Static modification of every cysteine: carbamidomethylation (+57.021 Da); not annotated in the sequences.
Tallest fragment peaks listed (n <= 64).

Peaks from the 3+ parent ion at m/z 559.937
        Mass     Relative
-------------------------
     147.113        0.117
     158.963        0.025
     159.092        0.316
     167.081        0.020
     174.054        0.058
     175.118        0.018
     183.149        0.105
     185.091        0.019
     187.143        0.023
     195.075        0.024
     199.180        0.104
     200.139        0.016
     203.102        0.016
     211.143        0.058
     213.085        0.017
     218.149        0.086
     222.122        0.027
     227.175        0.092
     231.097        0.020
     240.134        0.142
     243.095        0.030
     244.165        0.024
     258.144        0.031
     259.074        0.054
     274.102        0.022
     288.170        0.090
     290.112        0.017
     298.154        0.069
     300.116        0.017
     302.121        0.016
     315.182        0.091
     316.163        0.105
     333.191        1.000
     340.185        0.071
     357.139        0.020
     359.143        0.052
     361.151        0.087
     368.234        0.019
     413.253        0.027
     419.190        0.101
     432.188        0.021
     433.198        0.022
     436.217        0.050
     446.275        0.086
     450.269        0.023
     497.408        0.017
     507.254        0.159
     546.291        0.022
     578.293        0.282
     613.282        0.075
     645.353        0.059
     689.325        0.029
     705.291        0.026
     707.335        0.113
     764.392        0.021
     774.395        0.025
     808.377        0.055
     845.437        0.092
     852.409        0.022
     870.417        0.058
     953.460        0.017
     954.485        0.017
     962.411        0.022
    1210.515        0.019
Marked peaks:
  147.11 y1 +K
  218.15 y2 +A
  436.22 y3 +W(+31.99)
  507.25 y4 +A
  578.29 y5 +A
  707.34 y6 +E
  808.38 y7 +T
  1210.52 y11
  258.14 b2 +EK
  870.42 b8
  200.14 y2-H2O
  419.19 y3-NH3
  689.33 y6-H2O
  962.41 y9-H2O
  240.13 b2-H2O
  450.27 b4-H2O
  852.41 b8-H2O
  953.46 b9-H2O
  613.28 b12-NH3^2+
  274.10 internal TGD
  340.19 internal PLE
  361.15 internal AAW(+31.99)
  432.19 internal AAW(+31.99)A
  159.09 imm W
Interpretation: EKPLETGDTEAAW(+31.99)AK
Probability correct: 0.90
Modified residues: dioxidation on W13
Chemical formula: C72H112N18O28
Intensity explained: 42%
Cleavages seen: 9 of 14
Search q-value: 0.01
Neutral mass: 1676.789 Da

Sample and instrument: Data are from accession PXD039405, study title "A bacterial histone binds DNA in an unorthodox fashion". Sample conditions: organism: Bdellovibrio bacteriovorus; material: cells; extract: whole cell extract; method: Q Exactive, HCD, 120 min gradient. Digestion enzyme: trypsin. Fragmentation used: HCD.